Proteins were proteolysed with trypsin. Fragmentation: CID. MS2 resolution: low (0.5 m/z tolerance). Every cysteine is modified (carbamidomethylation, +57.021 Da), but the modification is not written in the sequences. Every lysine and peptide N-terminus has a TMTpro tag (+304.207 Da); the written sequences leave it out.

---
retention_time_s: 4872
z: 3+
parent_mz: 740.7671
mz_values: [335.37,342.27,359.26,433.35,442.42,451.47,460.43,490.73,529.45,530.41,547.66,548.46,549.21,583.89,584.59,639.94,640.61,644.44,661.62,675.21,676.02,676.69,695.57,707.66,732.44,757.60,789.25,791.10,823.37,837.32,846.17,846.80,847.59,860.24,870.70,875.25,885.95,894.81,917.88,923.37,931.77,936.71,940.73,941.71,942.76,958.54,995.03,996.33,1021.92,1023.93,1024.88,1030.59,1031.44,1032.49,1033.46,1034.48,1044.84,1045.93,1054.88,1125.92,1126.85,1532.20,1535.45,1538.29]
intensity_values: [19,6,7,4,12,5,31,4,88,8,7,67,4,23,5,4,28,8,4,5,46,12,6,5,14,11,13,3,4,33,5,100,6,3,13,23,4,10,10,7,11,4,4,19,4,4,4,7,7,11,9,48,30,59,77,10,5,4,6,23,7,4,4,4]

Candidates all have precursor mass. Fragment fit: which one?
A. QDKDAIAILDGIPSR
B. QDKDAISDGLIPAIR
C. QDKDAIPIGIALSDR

Answer: A (QDKDAIAILDGIPSR). Matches (b and y ions) = 22 for A, 13 for B and 11 for C.

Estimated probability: 0.99
Assigned peaks: [(359.26, "y3"), (529.45, "y5"), (644.44, "y6"), (757.60, "y7"), (870.70, "y8"), (941.71, "y9"), (1054.88, "y10"), (1125.92, "y11"), (837.32, "y13 2+"), (894.81, "y14 2+"), (433.35, "b1"), (548.46, "b2"), (583.89, "b5 2+"), (640.61, "b6 2+"), (676.02, "b7 2+"), (732.44, "b8 2+"), (789.25, "b9 2+"), (846.80, "b10 2+"), (875.25, "b11 2+"), (931.77, "b12 2+"), (1023.93, "b14 2+"), (342.27, "y3-NH3"), (942.76, "y9 isotope"), (1126.85, "y11 isotope")]